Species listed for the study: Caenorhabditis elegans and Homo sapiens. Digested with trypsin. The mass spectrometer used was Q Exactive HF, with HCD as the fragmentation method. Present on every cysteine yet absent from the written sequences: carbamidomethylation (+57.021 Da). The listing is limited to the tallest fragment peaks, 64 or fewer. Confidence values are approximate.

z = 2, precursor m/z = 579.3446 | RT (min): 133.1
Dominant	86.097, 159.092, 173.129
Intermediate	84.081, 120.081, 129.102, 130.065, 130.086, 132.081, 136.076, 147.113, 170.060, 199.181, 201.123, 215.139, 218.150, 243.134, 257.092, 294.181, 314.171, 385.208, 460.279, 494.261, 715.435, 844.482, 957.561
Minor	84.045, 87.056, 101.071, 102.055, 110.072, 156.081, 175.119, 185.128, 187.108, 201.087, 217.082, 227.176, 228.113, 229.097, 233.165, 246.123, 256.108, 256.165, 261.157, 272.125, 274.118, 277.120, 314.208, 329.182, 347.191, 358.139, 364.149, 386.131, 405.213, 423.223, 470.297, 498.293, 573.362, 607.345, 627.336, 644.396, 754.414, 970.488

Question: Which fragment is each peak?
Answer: 147.113 is y1 +K; 218.150 is y2 +A; 347.191 is y3 +E; 460.279 is y4 +L; 573.362 is y5 +L; 644.396 is y6 +A; 715.435 is y7 +A; 844.482 is y8 +E; 957.561 is y9 +L; 201.123 is b2 +SI; 314.208 is b3 +L; 129.102 is y1-H2O; 130.086 is y1-NH3; 329.182 is y3-H2O; 173.129 is a2; 185.128 is internal-AL; 199.181 is internal-IL-CO; 201.087 is internal-EA; 215.139 is internal-LE-CO; 227.176 is internal-IL; 243.134 is internal-LE; 256.165 is internal-AAL; 272.125 is internal-EAA; 314.171 is internal-LEA; 385.208 is internal-LEAA; 84.045 is E-H2O immonium; 84.081 is K-NH3 immonium; 86.097 is L/I immonium; 102.055 is E immonium

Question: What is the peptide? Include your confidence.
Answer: SILEAALLEAK
ID confidence: 99%
Probably co-isolated: WSEFLAEFK/2 at m/z 578.79, with 274.118 is b2; 294.181 is y2; 423.223 is y3; 494.261 is y4; 607.345 is y5; 754.414 is y6; 970.488 is y8